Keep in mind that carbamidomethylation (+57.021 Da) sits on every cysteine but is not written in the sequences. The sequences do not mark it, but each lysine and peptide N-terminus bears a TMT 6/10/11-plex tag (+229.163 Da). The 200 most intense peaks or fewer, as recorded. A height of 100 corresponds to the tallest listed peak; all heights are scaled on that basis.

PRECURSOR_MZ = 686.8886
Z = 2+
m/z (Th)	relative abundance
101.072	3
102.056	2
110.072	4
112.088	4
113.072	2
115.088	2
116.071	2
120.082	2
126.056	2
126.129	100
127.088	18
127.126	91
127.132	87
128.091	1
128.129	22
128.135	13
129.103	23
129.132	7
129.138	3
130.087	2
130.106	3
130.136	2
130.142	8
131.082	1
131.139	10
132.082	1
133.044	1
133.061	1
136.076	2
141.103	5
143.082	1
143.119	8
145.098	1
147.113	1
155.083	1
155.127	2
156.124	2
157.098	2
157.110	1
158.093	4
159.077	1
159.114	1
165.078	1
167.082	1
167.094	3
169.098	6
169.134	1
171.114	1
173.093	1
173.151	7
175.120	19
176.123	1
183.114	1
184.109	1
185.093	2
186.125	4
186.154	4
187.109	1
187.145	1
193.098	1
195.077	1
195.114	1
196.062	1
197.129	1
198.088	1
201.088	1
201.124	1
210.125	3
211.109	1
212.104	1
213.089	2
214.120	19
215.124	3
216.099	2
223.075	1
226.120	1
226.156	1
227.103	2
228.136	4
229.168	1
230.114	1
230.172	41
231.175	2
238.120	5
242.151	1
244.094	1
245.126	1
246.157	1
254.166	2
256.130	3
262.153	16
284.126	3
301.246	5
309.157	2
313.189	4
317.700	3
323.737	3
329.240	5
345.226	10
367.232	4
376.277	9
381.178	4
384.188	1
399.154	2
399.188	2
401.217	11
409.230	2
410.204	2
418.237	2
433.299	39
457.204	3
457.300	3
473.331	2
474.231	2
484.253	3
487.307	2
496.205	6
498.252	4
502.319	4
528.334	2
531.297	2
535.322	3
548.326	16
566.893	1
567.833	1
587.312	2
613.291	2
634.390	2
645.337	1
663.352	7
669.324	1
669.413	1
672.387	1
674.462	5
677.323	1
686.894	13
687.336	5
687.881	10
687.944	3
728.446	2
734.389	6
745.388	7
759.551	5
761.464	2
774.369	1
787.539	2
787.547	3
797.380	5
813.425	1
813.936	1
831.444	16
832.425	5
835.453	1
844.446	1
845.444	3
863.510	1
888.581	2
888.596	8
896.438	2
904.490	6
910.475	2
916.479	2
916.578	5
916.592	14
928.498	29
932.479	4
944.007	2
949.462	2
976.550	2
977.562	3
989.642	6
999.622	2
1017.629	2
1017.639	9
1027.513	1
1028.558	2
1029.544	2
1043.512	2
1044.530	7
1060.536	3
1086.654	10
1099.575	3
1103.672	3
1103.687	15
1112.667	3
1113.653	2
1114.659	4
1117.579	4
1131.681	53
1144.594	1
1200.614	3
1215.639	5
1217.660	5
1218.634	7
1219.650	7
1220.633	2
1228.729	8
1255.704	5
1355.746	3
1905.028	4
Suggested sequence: VQASIQGDAVR, good, 90%
Precursor mass error: -3.4 ppm; Matched intensity: 41%; Bond coverage: 7 of 10; From protein: Nucleotide-binding protein H16_A3060 (H16_A3060, Q0K786); Taxon: Cupriavidus necator
Ions assigned:
  126.13 tag reporter
  127.13 tag reporter
  127.13 tag reporter
  230.17 whole tag
  128.13 tag reporter
  175.12 y1
  128.14 tag reporter
  686.89 prec 2+
  345.23 y3
  131.14 tag reporter
  130.14 tag reporter
  129.13 tag reporter
  1044.53 y10
  329.24 b1
  301.25 a1
  158.09 y1-NH3
  112.09 imm. R-NH3
  129.14 tag reporter
  101.07 imm. Q
  845.44 y8
  1099.58 b9
  457.30 b2
  1028.56 b8
  231.18 whole tag isotope
  130.14 tag reporter
  728.45 b5
  916.48 y9
  528.33 b3
  176.12 y1 isotope
  645.34 y6
  1027.51 y10-NH3
  157.11 y1-H2O

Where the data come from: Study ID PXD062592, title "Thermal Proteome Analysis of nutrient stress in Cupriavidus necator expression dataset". The sample was sourced from Cupriavidus necator H16. Cells lysed in urea or heated over a 30–100 °C gradient then lysed; tryptic digestion, TMT-10plex labelling for thermal profiling; nano-LC C18, 300 min gradient; Q Exactive positive mode, top-12 DDA HCD; MaxQuant search. Conditions of this sample: strain: H16; material: cells. Digestion enzyme: trypsin. The mass spectrometer was Q Exactive. Where isotope peaks gave a fragment's charge, it was converted to its singly charged m/z.